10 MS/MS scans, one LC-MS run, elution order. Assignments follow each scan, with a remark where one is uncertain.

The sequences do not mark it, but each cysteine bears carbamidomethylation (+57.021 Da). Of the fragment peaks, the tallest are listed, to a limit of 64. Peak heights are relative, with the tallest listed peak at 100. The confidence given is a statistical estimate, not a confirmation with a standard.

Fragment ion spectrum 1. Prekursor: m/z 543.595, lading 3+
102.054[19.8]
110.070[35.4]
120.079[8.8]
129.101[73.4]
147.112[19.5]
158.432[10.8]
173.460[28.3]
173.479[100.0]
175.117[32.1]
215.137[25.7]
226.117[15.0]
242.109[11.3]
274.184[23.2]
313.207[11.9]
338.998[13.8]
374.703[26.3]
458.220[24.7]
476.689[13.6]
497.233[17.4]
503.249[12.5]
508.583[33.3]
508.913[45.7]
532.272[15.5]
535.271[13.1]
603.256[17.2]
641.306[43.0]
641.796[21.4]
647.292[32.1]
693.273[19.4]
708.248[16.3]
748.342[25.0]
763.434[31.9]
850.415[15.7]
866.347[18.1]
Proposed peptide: none found

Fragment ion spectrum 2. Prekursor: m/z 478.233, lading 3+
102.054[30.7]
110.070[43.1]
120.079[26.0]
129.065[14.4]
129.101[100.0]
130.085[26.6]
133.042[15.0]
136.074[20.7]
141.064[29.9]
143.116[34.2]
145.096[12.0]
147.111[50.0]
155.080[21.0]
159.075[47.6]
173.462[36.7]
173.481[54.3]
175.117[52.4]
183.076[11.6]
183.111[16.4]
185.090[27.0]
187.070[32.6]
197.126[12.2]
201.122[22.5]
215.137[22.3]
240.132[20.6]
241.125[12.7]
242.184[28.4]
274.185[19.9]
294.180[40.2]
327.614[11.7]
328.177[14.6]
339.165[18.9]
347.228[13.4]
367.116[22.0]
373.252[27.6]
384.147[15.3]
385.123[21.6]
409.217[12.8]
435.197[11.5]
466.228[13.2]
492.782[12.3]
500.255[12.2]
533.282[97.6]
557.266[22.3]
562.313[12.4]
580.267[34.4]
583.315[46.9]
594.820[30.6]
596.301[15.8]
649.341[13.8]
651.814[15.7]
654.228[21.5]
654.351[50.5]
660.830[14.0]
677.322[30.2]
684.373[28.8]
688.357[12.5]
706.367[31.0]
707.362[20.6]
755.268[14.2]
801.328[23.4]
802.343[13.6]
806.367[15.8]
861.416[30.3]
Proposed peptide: GEEQKNDVCVVR [0.95]
Protein: Properdin (H4Q32_007345, A0ABQ8MFP8) | Order taken from the database: G1-E2, E3-K5, N6-D7
Fragment ions:
102.054[30.7] = imm(E)
110.070[43.1] = ?
120.079[26.0] = ?
129.065[14.4] = ?
129.101[100.0] = ?
130.085[26.6] = ?
133.042[15.0] = imm(C(cam))
136.074[20.7] = ?
141.064[29.9] = ?
143.116[34.2] = ?
145.096[12.0] = ?
147.111[50.0] = ?
155.080[21.0] = ?
159.075[47.6] = a(2)
173.462[36.7] = ?
173.481[54.3] = ?
175.117[52.4] = y(1)
183.076[11.6] = ?
183.111[16.4] = ?
185.090[27.0] = ?
187.070[32.6] = b(2)
197.126[12.2] = ?
201.122[22.5] = ?
215.137[22.3] = ?
240.132[20.6] = ?
241.125[12.7] = ?
242.184[28.4] = ?
274.185[19.9] = y(2)
294.180[40.2] = ?
327.614[11.7] = ?
328.177[14.6] = ?
339.165[18.9] = ?
347.228[13.4] = ?
367.116[22.0] = ?
373.252[27.6] = y(3)
384.147[15.3] = ?
385.123[21.6] = ?
409.217[12.8] = ?
435.197[11.5] = ?
466.228[13.2] = ?
492.782[12.3] = ?
500.255[12.2] = ?
533.282[97.6] = y(4)
557.266[22.3] = ?
562.313[12.4] = ?
580.267[34.4] = ?
583.315[46.9] = ?
594.820[30.6] = ?
596.301[15.8] = ?
649.341[13.8] = ?
651.814[15.7] = ?
654.228[21.5] = ?
654.351[50.5] = ?
660.830[14.0] = ?
677.322[30.2] = ?
684.373[28.8] = ?
688.357[12.5] = ?
706.367[31.0] = ?
707.362[20.6] = ?
755.268[14.2] = ?
801.328[23.4] = b(7)
802.343[13.6] = ?
806.367[15.8] = ?
861.416[30.3] = y(7)
Probable co-eluting peptide: TRPVEAAGSSAGSIK, charge 3, m/z 477.59; its peaks: y(1) 147.111, y(3) 347.228, y(6) 562.313, b(5) 583.315, y(7) 649.341, b(6) 654.351, y(8) 706.367

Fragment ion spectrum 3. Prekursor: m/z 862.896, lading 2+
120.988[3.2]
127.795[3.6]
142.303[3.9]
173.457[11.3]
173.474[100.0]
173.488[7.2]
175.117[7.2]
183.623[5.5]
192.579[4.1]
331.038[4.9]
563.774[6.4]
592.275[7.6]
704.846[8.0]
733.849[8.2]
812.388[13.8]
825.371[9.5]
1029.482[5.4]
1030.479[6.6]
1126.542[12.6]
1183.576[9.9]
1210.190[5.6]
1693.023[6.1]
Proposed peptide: no reliable match

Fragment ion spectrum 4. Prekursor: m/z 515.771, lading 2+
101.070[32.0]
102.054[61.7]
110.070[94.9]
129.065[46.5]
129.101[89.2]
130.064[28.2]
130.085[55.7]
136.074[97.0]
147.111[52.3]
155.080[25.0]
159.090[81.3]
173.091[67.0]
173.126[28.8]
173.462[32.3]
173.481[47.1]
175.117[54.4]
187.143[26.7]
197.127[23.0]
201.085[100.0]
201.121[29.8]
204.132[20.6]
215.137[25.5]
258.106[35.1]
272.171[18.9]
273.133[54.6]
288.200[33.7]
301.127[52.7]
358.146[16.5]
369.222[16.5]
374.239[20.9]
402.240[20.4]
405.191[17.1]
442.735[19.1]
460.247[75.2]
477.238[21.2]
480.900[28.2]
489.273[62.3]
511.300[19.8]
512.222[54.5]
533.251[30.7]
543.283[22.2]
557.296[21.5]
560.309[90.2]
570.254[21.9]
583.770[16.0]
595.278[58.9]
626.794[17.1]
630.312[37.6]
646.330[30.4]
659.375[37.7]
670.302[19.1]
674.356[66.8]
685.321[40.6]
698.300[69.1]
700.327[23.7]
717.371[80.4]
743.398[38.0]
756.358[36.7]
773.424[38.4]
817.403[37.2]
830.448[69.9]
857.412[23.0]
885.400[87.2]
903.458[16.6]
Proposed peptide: AEIAIQEEK [0.85]
Protein: GTPase IMAP family member 8 (H4Q32_005035, A0ABQ8MZR5) | Order taken from the database: A1-E2
Fragment ions:
101.070[32.0] = imm(Q)
102.054[61.7] = imm(E)
110.070[94.9] = ?
129.065[46.5] = ?
129.101[89.2] = y(1)-H2O
130.064[28.2] = ?
130.085[55.7] = y(1)-NH3
136.074[97.0] = ?
147.111[52.3] = y(1)
155.080[25.0] = ?
159.090[81.3] = ?
173.091[67.0] = a(2)
173.126[28.8] = ?
173.462[32.3] = ?
173.481[47.1] = ?
175.117[54.4] = ?
187.143[26.7] = ?
197.127[23.0] = ?
201.085[100.0] = b(2)
201.121[29.8] = ?
204.132[20.6] = ?
215.137[25.5] = ?
258.106[35.1] = ?
272.171[18.9] = ?
273.133[54.6] = ?
288.200[33.7] = ?
301.127[52.7] = ?
358.146[16.5] = ?
369.222[16.5] = ?
374.239[20.9] = ?
402.240[20.4] = ?
405.191[17.1] = y(3)
442.735[19.1] = ?
460.247[75.2] = ?
477.238[21.2] = ?
480.900[28.2] = ?
489.273[62.3] = ?
511.300[19.8] = ?
512.222[54.5] = ?
533.251[30.7] = y(4)
543.283[22.2] = ?
557.296[21.5] = ?
560.309[90.2] = ?
570.254[21.9] = ?
583.770[16.0] = ?
595.278[58.9] = ?
626.794[17.1] = ?
630.312[37.6] = ?
646.330[30.4] = y(5)
659.375[37.7] = ?
670.302[19.1] = ?
674.356[66.8] = ?
685.321[40.6] = ?
698.300[69.1] = ?
700.327[23.7] = ?
717.371[80.4] = y(6)
743.398[38.0] = ?
756.358[36.7] = ?
773.424[38.4] = ?
817.403[37.2] = ?
830.448[69.9] = y(7)
857.412[23.0] = ?
885.400[87.2] = ?
903.458[16.6] = ?

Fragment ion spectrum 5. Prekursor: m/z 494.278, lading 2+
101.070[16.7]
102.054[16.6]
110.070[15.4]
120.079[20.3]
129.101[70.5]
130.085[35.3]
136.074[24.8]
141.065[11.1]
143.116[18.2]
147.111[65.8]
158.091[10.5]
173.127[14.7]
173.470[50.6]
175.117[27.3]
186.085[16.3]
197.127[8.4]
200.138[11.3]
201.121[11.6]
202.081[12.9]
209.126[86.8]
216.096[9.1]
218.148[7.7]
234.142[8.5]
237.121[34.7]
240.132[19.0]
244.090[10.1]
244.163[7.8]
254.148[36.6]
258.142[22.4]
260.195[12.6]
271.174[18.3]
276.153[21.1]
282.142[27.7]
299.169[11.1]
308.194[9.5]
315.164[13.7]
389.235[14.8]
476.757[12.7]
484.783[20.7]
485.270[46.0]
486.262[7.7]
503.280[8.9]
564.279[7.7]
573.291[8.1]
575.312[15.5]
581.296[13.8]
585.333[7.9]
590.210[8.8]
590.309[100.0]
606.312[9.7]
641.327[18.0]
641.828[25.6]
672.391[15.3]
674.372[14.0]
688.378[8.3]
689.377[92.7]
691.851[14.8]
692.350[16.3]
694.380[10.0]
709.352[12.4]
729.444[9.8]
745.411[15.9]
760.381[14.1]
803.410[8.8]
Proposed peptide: KNEIQDIK [0.50] / NASVIVQEK [0.05]
Fragment ions (top candidate):
101.070[16.7] = imm(Q)
102.054[16.6] = imm(E)
110.070[15.4] = ?
120.079[20.3] = ?
129.101[70.5] = y(1)-H2O
130.085[35.3] = y(1)-NH3
136.074[24.8] = ?
141.065[11.1] = ?
143.116[18.2] = ?
147.111[65.8] = y(1)
158.091[10.5] = ?
173.127[14.7] = ?
173.470[50.6] = ?
175.117[27.3] = ?
186.085[16.3] = ?
197.127[8.4] = ?
200.138[11.3] = ?
201.121[11.6] = ?
202.081[12.9] = ?
209.126[86.8] = ?
216.096[9.1] = ?
218.148[7.7] = ?
234.142[8.5] = ?
237.121[34.7] = ?
240.132[19.0] = ?
244.090[10.1] = ?
244.163[7.8] = ?
254.148[36.6] = ?
258.142[22.4] = ?
260.195[12.6] = y(2)
271.174[18.3] = ?
276.153[21.1] = ?
282.142[27.7] = ?
299.169[11.1] = ?
308.194[9.5] = ?
315.164[13.7] = ?
389.235[14.8] = ?
476.757[12.7] = ?
484.783[20.7] = ?
485.270[46.0] = b(4)
486.262[7.7] = ?
503.280[8.9] = y(4)
564.279[7.7] = ?
573.291[8.1] = ?
575.312[15.5] = ?
581.296[13.8] = ?
585.333[7.9] = ?
590.210[8.8] = ?
590.309[100.0] = ?
606.312[9.7] = ?
641.327[18.0] = ?
641.828[25.6] = ?
672.391[15.3] = ?
674.372[14.0] = ?
688.378[8.3] = ?
689.377[92.7] = ?
691.851[14.8] = ?
692.350[16.3] = ?
694.380[10.0] = ?
709.352[12.4] = ?
729.444[9.8] = ?
745.411[15.9] = y(6)
760.381[14.1] = ?
803.410[8.8] = ?

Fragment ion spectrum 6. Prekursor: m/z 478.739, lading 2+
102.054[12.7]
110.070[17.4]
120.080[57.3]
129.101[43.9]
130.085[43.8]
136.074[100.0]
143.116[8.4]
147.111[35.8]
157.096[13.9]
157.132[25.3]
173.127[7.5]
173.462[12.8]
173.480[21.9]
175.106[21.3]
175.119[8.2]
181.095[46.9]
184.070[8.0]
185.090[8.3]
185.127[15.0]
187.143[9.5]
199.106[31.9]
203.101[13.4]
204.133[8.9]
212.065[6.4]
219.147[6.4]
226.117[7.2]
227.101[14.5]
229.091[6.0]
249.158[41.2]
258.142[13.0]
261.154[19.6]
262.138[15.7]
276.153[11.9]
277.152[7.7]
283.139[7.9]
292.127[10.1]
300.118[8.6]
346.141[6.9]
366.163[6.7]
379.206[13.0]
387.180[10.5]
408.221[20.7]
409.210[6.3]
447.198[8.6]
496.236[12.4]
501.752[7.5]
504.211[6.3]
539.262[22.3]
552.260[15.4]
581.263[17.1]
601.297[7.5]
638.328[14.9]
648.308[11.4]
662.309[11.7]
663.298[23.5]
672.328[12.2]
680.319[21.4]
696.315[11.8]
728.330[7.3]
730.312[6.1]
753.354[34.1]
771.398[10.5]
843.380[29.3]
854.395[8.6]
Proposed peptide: LYQFEEK [0.90]
Order taken from the database: F4-E5
Fragment ions:
102.054[12.7] = imm(E)
110.070[17.4] = ?
120.080[57.3] = imm(F)
129.101[43.9] = y(1)-H2O
130.085[43.8] = y(1)-NH3
136.074[100.0] = imm(Y)
143.116[8.4] = ?
147.111[35.8] = y(1)
157.096[13.9] = ?
157.132[25.3] = ?
173.127[7.5] = ?
173.462[12.8] = ?
173.480[21.9] = ?
175.106[21.3] = ?
175.119[8.2] = ?
181.095[46.9] = ?
184.070[8.0] = ?
185.090[8.3] = ?
185.127[15.0] = ?
187.143[9.5] = ?
199.106[31.9] = ?
203.101[13.4] = ?
204.133[8.9] = ?
212.065[6.4] = ?
219.147[6.4] = ?
226.117[7.2] = ?
227.101[14.5] = ?
229.091[6.0] = ?
249.158[41.2] = a(2)
258.142[13.0] = y(2)-H2O
261.154[19.6] = ?
262.138[15.7] = ?
276.153[11.9] = y(2)
277.152[7.7] = b(2)
283.139[7.9] = ?
292.127[10.1] = ?
300.118[8.6] = ?
346.141[6.9] = ?
366.163[6.7] = ?
379.206[13.0] = ?
387.180[10.5] = y(3)-H2O
408.221[20.7] = ?
409.210[6.3] = ?
447.198[8.6] = ?
496.236[12.4] = ?
501.752[7.5] = ?
504.211[6.3] = ?
539.262[22.3] = ?
552.260[15.4] = y(4)
581.263[17.1] = ?
601.297[7.5] = ?
638.328[14.9] = ?
648.308[11.4] = ?
662.309[11.7] = y(5)-H2O
663.298[23.5] = y(5)-NH3
672.328[12.2] = ?
680.319[21.4] = y(5)
696.315[11.8] = ?
728.330[7.3] = ?
730.312[6.1] = ?
753.354[34.1] = ?
771.398[10.5] = ?
843.380[29.3] = y(6)
854.395[8.6] = ?
Probable co-eluting peptide: TTDVMFGGK, charge 2, m/z 478.23; its peaks: b(2) 203.101, y(2) 204.133, y(3) 261.154, y(4) 408.221, y(5) 539.262, y(6) 638.328, y(7) 753.354, y(8) 854.395

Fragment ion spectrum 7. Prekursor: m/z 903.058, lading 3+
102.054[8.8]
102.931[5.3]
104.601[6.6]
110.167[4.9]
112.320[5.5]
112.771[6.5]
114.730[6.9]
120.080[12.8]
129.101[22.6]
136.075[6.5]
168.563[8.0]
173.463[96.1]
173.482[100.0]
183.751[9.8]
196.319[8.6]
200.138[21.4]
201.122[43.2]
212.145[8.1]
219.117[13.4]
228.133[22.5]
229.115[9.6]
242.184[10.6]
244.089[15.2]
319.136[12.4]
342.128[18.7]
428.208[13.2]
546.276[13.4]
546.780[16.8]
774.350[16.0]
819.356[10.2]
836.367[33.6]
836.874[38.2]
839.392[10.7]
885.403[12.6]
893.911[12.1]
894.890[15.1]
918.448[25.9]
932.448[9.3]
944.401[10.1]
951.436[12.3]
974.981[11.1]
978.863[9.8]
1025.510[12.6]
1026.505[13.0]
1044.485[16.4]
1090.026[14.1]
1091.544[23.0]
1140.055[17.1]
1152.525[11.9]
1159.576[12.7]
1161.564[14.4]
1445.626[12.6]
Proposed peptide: no reliable match

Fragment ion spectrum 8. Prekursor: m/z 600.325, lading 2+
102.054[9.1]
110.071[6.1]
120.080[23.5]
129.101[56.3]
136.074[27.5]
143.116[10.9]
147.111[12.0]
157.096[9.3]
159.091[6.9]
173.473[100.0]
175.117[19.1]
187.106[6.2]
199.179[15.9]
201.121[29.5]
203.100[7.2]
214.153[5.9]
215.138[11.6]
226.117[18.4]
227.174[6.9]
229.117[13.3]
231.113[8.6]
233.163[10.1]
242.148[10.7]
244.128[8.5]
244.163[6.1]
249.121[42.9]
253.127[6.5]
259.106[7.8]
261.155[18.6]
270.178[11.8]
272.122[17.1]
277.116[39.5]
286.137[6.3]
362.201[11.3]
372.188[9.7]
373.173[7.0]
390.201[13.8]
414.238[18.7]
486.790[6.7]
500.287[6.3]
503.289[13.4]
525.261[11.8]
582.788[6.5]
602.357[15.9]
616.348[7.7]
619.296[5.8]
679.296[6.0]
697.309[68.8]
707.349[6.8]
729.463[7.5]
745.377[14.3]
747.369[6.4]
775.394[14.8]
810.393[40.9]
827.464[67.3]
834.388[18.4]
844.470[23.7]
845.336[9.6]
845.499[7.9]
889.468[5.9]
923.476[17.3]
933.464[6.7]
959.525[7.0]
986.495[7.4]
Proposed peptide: unknown

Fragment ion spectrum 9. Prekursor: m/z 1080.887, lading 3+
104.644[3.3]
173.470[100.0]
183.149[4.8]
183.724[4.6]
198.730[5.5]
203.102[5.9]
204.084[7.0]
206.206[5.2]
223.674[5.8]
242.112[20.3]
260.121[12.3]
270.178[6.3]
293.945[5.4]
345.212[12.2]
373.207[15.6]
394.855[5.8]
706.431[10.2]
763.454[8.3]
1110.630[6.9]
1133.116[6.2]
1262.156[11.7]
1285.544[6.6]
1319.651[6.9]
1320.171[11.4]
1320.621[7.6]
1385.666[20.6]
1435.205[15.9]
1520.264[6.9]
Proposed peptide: no reliable match

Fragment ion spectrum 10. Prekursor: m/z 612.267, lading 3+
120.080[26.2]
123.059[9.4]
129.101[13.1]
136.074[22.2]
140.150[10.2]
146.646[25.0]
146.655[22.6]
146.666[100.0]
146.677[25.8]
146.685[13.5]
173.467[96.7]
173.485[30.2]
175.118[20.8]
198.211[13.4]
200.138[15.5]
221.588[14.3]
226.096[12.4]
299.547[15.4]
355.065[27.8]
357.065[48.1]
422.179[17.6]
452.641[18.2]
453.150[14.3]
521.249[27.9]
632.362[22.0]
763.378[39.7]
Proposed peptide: no reliable match

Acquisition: Source organism: Labeo rohita. The sample: material: intestine tissue; treatment: vehicle (PBS injection); time: 48 hours post infection. Protein digestion was performed with trypsin. MS/MS on Orbitrap Fusion, fragmentation by HCD.